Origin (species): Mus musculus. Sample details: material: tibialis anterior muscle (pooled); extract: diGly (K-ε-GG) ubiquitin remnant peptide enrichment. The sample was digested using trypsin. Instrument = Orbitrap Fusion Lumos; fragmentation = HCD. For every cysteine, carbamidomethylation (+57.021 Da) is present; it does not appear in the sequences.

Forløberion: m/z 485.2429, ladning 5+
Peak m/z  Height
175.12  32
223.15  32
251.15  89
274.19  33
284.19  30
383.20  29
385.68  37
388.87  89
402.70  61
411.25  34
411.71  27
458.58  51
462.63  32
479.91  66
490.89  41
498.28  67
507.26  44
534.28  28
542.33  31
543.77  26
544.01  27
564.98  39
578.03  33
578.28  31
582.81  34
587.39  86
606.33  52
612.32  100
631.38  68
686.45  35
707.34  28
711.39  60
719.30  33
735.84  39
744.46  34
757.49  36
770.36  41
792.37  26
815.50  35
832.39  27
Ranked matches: {"LHLHEW[Dioxidation]ICHPDLQVNSHVR": "fair, 80%", "none of these": "speculative, 20%"}
Observed mass: 2421.178 Da
Assigned peaks:
- y1, 175.12
- a2, 223.15
- b2, 251.15
- y2, 274.19
- y10³⁺, 388.87
- y3, 411.25
- y7-NH3²⁺, 411.71
- y18⁵⁺, 462.63
- b11³⁺, 490.89
- y4, 498.28
- y9²⁺, 534.28
- y10²⁺, 582.81
- y5, 612.32
- y6, 711.39
- b11²⁺, 735.84
- y18³⁺, 770.36
- b12²⁺, 792.37